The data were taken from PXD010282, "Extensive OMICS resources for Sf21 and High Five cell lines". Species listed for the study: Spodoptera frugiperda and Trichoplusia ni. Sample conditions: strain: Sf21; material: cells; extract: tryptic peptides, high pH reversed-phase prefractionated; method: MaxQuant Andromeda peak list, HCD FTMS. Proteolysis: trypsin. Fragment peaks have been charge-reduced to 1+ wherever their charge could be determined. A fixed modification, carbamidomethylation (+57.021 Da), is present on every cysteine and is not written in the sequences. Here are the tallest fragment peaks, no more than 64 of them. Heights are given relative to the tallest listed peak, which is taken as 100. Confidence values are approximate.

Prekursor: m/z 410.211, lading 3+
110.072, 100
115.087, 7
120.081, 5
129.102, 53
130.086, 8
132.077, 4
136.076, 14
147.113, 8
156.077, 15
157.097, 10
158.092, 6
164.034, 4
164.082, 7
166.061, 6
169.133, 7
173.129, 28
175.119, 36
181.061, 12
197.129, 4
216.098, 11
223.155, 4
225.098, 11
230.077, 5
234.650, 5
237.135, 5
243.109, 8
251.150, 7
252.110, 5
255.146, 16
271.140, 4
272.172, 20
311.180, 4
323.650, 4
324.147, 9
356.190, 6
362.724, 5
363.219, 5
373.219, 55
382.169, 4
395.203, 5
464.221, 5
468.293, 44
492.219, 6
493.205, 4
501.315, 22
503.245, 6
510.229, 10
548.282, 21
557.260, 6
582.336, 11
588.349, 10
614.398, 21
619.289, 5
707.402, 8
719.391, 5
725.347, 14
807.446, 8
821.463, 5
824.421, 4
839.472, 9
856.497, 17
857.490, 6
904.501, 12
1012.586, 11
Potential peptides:
#1 N(+0.98)HSGLHNPVPR | 50%
#2 another sequence or form | 50%
Assignments:
110.07,imm H
158.09,y1-NH3+
175.12,y1+
225.10,a2+
234.65,y4++
255.15,y2-NH3+
272.17,y2+
324.15,b6++
395.20,int. HSGL
468.29,y4+
492.22,b5-H2O+
493.21,b5-NH3+
510.23,b5+
582.34,y5+
719.39,y6+